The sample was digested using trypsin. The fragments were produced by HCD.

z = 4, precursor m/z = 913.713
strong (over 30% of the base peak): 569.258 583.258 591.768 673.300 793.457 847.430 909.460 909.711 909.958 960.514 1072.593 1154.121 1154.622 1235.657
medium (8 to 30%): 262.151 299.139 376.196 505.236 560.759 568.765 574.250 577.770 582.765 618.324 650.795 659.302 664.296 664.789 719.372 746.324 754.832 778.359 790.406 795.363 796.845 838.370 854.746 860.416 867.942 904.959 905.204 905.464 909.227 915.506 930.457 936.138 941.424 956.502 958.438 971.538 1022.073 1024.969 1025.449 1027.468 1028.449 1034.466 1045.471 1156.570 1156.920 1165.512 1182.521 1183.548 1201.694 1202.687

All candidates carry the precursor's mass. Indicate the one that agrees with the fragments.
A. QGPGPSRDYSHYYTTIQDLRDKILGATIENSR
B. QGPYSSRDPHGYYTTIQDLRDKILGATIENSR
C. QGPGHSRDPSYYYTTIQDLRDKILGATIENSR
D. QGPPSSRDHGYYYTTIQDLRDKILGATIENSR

A - QGPGPSRDYSHYYTTIQDLRDKILGATIENSR. Tally of matched b and y ions: 22 for A, 20 for B, 20 for C and 20 for D.

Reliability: secure, 99%
Matched peaks: 262.151 y2 | 376.196 y3 | 505.236 y4 | 582.765 b11-H2O++ | 583.258 b11-NH3++ | 591.768 b11++ | 618.324 y5 | 664.296 b12-H2O++ | 664.789 b12-NH3++ | 673.300 b12++ | 719.372 y6 | 746.324 b13-NH3++ | 754.832 b13++ | 778.359 b8-NH3 | 790.406 y7 | 793.457 y14++ | 796.845 b14-NH3++ | 847.430 y8 | 860.416 b22+++ | 909.460 prec-NH3++++ | 909.711 prec-NH3++++ iso1 | 909.958 prec-NH3++++ iso2 | 941.424 b9-NH3 | 958.438 b9 | 960.514 y9 | 971.538 y17++ | 1022.073 y18++ | 1024.969 b18-H2O++ | 1025.449 b18-NH3++ | 1027.468 b10-H2O | 1028.449 b10-NH3 | 1045.471 b10 | 1072.593 y19++ | 1154.121 y20++ | 1154.622 y20++ iso1 | 1165.512 b11-NH3 | 1182.521 b11 | 1201.694 y11 | 1202.687 y11 iso1 | 1235.657 y21++